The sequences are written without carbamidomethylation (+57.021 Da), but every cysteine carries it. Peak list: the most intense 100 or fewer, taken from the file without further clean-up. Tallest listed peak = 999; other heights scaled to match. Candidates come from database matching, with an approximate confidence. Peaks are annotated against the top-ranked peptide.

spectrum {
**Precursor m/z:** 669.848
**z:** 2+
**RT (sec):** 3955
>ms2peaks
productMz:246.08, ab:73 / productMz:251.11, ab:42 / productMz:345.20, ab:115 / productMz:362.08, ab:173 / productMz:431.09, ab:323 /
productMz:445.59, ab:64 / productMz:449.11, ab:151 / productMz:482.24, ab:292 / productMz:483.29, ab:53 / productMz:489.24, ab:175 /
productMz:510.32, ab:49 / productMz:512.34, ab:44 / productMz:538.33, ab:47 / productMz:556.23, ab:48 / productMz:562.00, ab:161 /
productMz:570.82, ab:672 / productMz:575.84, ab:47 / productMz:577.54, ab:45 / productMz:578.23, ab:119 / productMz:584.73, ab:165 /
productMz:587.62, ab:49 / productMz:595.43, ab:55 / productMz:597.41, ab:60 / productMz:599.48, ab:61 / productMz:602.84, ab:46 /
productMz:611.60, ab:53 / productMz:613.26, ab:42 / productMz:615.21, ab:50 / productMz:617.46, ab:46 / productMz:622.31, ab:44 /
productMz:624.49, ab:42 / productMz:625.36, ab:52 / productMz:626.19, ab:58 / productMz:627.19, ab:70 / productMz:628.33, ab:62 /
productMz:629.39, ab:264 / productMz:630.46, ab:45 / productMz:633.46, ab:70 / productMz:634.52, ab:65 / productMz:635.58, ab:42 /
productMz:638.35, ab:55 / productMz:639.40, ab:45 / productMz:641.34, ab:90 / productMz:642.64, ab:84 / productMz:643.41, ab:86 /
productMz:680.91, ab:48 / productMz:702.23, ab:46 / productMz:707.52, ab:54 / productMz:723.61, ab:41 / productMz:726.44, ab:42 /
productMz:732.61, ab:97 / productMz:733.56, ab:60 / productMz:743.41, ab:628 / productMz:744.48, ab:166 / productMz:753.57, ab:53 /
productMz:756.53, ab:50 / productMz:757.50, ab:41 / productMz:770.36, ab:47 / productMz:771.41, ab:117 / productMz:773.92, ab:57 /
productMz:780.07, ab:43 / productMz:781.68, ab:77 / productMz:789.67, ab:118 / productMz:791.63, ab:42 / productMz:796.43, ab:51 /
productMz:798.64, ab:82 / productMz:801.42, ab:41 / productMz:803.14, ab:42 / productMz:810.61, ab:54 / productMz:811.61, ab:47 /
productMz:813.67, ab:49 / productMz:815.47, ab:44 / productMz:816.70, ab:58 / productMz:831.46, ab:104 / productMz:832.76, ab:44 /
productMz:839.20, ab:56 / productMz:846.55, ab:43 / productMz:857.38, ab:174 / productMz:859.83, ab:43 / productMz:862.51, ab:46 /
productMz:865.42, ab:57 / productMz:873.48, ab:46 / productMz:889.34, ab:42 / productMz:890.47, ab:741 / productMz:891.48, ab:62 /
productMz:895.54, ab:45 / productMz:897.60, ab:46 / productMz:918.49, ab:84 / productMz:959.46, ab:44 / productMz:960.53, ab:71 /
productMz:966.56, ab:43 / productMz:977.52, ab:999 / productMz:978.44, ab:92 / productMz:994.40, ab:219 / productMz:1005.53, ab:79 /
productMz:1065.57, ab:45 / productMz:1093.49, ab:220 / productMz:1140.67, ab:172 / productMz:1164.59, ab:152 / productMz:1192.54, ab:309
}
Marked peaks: 246.08 = y2 +VK; 345.20 = y3 +V; 482.24 = y4 +H; 629.39 = y5 +F; 743.41 = y6 +N; 890.47 = y7 +F; 977.52 = y8 +S; 489.24 = y8 2+; 1140.67 = y9 +Y; 570.82 = y9 2+; 362.08 = b3 +[Formyl]-GIY; 449.11 = b4 +S; 857.38 = b7 +FNF; 994.40 = b8 +H; 1093.49 = b9 +V; 1192.54 = b10 +V; 873.48 = y7-NH3; 959.46 = y8-H2O; 562.00 = y9-H2O 2+; 431.09 = b4-H2O; 578.23 = b5-H2O; 1164.59 = a10; 483.29 = y4 M+1; 630.46 = y5 M+1; 744.48 = y6 M+1; 891.48 = y7 M+1; 978.44 = y8 M+1
Putative peptide: [Formyl]-GIYSFNFHVVK (0.85)
Modified residues: formylation on the N-terminus
Chemical formula: C65H91N15O16
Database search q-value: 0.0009
Observed mass: 1337.681 Da
Stretches of unproven order: G1-I2

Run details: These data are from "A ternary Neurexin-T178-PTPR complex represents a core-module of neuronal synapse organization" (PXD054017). Species listed for the study: Mus musculus and Rattus norvegicus. Conditions of this sample: material: brain membrane fraction; treatment: affinity purification with anti-NRX1-3; method: Orbitrap Elite, CID top10. The digest was prepared with trypsin. The fragments were produced by CID. Expect fragment mass errors of up to 0.5 m/z.